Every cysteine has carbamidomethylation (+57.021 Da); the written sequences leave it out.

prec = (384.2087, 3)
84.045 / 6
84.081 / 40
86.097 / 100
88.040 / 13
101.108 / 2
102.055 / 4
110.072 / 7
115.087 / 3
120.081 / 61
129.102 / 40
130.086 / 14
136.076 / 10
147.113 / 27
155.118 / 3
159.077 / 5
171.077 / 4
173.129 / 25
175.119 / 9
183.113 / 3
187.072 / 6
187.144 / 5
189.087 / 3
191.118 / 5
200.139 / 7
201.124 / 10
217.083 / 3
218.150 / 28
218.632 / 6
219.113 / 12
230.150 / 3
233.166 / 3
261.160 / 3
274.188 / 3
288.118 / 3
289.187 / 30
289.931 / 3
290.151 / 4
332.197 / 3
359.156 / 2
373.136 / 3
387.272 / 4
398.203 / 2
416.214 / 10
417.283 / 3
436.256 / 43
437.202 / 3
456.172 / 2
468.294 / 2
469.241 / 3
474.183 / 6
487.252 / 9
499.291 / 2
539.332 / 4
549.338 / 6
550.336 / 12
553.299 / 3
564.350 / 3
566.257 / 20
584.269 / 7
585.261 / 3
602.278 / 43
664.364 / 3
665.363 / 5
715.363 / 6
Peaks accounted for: 147.113 -> y1 | 218.150 -> y2 | 289.187 -> y3 | 436.256 -> y4 | 218.632 -> y4^2 | 549.338 -> y5 | 664.364 -> y6 | 230.150 -> b2 | 416.214 -> b4 | 487.252 -> b5 | 602.278 -> b6 | 715.363 -> b7 | 129.102 -> y1-H2O | 130.086 -> y1-NH3 | 200.139 -> y2-H2O | 201.124 -> y2-NH3 | 398.203 -> b4-H2O | 469.241 -> b5-H2O | 584.269 -> b6-H2O | 101.108 -> a1 | 159.077 -> internal-TG | 187.072 -> internal-GE | 191.118 -> internal-FA-CO | 219.113 -> internal-FA | 233.166 -> internal-IF-CO | 261.160 -> internal-IF | 288.118 -> internal-TGE | 290.151 -> internal-FAA | 332.197 -> internal-IFA | 359.156 -> internal-TGEA | 373.136 -> internal-GEAD | 84.045 -> immonium E-H2O | 84.081 -> immonium K-NH3 | 86.097 -> immonium L/I | 88.040 -> immonium D | 102.055 -> immonium E | 120.081 -> immonium F
Match: KTGEADIFAAK
Probability correct: 0.99
Mods: none; Calculated monoisotopic mass: 1149.6030 Da; Error: +1.1 ppm; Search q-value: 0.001; From protein: Large ribosomal subunit protein eL6 (RpL6, Q9V9W3); Taxon: Drosophila melanogaster; Precursor neutral mass: 1149.604 Da; Stretches of unproven order: K1-T2, G3-E4

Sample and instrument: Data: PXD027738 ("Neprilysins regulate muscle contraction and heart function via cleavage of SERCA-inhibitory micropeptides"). Species: Drosophila melanogaster. The study asks how the Drosophila endopeptidase Neprilysin 4 (Nep4) regulates SERCA-inhibitory Sarcolamban micropeptides, and through them muscle contraction and heart function. In this dataset, anti-GFP pull-downs from third instar larvae expressing GFP-tagged Nep4 in muscle were run to find interaction partners. Label-free quantification was planned against GFP-only control genotypes. The sample: material: third instar larvae; genotype: mef2-Gal4 > UAS-Nep4A::roGFP (muscle overexpression of GFP-tagged Nep4); treatment: bait: Nep4A::roGFP; extract: anti-GFP pull-down, on-bead tryptic digest. Peptides were generated by digestion with trypsin. The data come from Q Exactive.